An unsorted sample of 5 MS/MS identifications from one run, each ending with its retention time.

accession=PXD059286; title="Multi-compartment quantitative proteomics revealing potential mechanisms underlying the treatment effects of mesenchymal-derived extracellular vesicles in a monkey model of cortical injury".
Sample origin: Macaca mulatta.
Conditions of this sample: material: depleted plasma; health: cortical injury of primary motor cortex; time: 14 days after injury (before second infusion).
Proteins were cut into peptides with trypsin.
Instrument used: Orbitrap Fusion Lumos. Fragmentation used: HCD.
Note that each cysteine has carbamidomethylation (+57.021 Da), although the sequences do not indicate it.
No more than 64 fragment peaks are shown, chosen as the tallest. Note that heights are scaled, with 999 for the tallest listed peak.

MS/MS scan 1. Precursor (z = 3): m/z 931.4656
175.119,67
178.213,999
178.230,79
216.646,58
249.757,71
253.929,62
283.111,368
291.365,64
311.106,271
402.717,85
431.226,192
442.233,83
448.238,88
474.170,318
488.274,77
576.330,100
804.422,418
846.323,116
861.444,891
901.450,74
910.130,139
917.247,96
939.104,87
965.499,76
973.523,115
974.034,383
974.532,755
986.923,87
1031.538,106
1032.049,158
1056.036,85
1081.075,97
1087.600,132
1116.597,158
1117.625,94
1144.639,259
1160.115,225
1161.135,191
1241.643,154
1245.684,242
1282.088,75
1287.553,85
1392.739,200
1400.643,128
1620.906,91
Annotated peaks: 175.119 [y1] | 283.111 [a2] | 311.106 [b2] | 402.717 [y6^2+] | 431.226 [y7^2+] | 442.233 [int DPTK] | 448.238 [y3] | 474.170 [b3] | 576.330 [y4] | 804.422 [y6] | 846.323 [b7] | 861.444 [y7] | 910.130 [p-64^3+] | 974.034 [y17^2+] | 974.532 [y8] | 1031.538 [y18^2+] | 1032.049 [y18^2+ isotope] | 1081.075 [y19^2+] | 1087.600 [y9] | 1116.597 [y20^2+] | 1144.639 [y10] | 1160.115 [y21^2+] | 1241.643 [y22^2+] | 1245.684 [y11] | 1287.553 [b11] | 1392.739 [y12] | 1400.643 [b12]
ID: M[+15.9949]YYSAVDPTKDIFTGLIGPMKICR (prob. 99%)
Recorded at 131.2 min

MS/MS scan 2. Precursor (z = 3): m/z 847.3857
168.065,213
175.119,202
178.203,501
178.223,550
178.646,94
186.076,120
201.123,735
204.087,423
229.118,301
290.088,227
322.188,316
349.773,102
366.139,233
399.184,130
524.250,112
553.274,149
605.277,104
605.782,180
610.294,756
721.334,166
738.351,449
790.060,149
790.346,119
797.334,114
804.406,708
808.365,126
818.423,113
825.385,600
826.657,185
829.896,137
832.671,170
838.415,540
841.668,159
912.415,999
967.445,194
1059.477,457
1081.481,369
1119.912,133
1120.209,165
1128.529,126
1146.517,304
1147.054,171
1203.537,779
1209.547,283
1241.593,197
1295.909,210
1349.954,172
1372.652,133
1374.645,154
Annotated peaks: 175.119 [y1] | 201.123 [a2] | 229.118 [b2] | 322.188 [y2] | 399.184 [b4-18] | 553.274 [y5] | 605.277 [b11^2+] | 610.294 [y6] | 738.351 [y7] | 808.365 [y8-17] | 825.385 [y8] | 912.415 [y9] | 967.445 [b9] | 1059.477 [y10] | 1081.481 [b10] | 1146.517 [y11] | 1203.537 [y12] | 1209.547 [b11]
ID: DLTSLGHNENQQGSFSSQGGSSFR (prob. 99%)
Recorded at 60.3 min

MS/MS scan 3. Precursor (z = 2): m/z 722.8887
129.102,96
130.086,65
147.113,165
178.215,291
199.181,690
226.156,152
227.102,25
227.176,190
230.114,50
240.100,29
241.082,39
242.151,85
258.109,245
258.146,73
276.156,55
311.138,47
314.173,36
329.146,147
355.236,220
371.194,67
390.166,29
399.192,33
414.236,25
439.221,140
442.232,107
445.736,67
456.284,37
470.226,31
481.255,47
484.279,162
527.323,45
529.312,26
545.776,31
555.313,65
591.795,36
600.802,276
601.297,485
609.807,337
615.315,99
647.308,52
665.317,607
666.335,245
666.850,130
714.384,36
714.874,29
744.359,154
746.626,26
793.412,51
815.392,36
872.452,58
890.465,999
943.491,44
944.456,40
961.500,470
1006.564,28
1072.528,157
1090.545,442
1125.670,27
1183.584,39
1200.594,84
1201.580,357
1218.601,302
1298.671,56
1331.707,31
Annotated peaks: 129.102 [y1-18] | 130.086 [y1-17] | 147.113 [y1] | 199.181 [a2] | 226.156 [int PK] | 227.102 [int PE] | 227.176 [b2] | 230.114 [int QE-28] | 240.100 [int QE-18] | 242.151 [int IQ] | 258.109 [int QE] | 258.146 [y2-18] | 276.156 [y2] | 311.138 [int QEA-18] | 329.146 [int QEA] | 355.236 [b3] | 371.194 [int IQE] | 390.166 [int PEY] | 439.221 [y3] | 442.232 [int IQEA] | 445.736 [y7^2+] | 456.284 [a4] | 481.255 [y8^2+] | 484.279 [b4] | 527.323 [a5] | 545.776 [y9^2+] | 555.313 [b5] | 600.802 [y10-18^2+] | 601.297 [y10-17^2+] | 609.807 [y10^2+] | 615.315 [int PKPEY] | 647.308 [y5-18] | 665.317 [y5] | 714.384 [p-17^2+] | 744.359 [int PKPEYE] | 793.412 [y6] | 872.452 [y7-18] | 890.465 [y7] | 943.491 [y8-18] | 961.500 [y8] | 1006.564 [b9] | 1072.528 [y9-18] | 1090.545 [y9] | 1200.594 [y10-18] | 1201.580 [y10-17] | 1218.601 [y10] | 1298.671 [b11]
ID: LIQEAPKPEYEK (prob. 99%)
Recorded at 32.1 min

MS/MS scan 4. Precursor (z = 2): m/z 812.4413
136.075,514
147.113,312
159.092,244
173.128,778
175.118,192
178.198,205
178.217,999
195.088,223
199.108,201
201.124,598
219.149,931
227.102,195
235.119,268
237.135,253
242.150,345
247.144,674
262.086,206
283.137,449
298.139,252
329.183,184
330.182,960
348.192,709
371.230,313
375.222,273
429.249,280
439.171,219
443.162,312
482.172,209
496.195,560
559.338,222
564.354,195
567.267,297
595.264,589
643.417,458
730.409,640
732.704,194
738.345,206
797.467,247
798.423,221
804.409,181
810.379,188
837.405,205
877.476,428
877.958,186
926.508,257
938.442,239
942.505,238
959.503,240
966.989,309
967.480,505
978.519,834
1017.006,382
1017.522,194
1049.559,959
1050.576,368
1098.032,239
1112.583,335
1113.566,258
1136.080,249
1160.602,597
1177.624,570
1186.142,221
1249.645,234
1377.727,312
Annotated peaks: 147.113 [y1] | 219.149 [a2] | 247.144 [b2] | 329.183 [int TVQ] | 330.182 [b3-18] | 348.192 [b3] | 375.222 [y3] | 429.249 [b4-18] | 730.409 [y7] | 877.476 [y8] | 978.519 [y9] | 1049.559 [y10] | 1160.602 [y11-17] | 1177.624 [y11] | 1249.645 [b12] | 1377.727 [y13]
ID: FVTVQATFGAQVVEK (prob. 99%)
Recorded at 90.8 min

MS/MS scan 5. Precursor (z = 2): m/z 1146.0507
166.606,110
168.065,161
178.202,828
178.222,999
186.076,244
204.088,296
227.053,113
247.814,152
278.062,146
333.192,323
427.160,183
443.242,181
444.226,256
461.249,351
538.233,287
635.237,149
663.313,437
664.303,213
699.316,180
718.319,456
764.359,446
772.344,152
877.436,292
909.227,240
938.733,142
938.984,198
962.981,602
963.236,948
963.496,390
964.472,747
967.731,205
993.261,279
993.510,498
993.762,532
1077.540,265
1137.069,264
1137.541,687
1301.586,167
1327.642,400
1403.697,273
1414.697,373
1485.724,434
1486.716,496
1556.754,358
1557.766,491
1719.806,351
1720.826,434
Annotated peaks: 333.192 [y2] | 427.160 [b4-17] | 443.242 [y3-18] | 444.226 [y3-17] | 461.249 [y3] | 663.313 [y5] | 699.316 [b13-17^2+] | 718.319 [b6-17] | 764.359 [y6] | 877.436 [y7] | 964.472 [y8] | 1077.540 [y9] | 1137.541 [p-17^2+] | 1327.642 [b12] | 1414.697 [y12] | 1485.724 [y13] | 1486.716 [y13 isotope] | 1556.754 [y14] | 1557.766 [y14 isotope] | 1719.806 [y15]
ID: QSNNKYAASSYLSLTSDQWK (prob. 99%)
Recorded at 81.5 min